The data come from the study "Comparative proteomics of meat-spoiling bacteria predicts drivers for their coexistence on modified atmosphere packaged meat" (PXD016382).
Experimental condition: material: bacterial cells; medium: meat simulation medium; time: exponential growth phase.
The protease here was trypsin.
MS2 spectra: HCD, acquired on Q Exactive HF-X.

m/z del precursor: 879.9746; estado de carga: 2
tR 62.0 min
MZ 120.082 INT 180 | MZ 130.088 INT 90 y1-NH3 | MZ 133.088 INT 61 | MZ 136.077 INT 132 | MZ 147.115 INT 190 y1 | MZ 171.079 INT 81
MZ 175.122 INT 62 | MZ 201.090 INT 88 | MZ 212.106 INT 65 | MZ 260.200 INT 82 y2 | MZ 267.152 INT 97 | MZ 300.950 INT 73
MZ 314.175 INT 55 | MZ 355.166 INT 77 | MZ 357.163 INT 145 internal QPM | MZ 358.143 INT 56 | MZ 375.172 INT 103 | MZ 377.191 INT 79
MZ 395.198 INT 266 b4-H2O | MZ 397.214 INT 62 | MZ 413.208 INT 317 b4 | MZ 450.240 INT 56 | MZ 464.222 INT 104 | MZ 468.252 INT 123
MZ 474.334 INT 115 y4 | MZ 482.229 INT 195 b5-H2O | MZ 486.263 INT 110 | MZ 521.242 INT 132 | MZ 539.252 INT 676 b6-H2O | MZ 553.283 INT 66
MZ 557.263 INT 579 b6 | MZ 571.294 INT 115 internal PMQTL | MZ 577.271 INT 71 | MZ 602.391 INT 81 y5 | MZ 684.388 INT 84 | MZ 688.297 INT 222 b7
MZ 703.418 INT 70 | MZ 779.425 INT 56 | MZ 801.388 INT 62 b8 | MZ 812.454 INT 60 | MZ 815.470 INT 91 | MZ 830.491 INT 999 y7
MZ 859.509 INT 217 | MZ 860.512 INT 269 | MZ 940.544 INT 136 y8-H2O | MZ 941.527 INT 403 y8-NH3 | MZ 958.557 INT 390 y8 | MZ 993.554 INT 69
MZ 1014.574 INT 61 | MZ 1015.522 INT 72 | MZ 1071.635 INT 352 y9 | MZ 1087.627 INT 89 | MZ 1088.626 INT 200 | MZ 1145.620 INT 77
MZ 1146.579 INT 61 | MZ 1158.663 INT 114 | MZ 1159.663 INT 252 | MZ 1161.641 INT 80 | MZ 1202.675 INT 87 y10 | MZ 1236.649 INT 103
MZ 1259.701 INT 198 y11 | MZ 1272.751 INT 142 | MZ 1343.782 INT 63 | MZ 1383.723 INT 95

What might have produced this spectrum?
(pyro)-QLSTSGMIQPMQTLIK
Confidence in the match: 0.99
Not ruled out: none found
Likely also present: GSLLDIFAQPTQQLTK [z=2] - 486.263: b5, 815.470: y7, 1014.574: y9, 1161.641: y10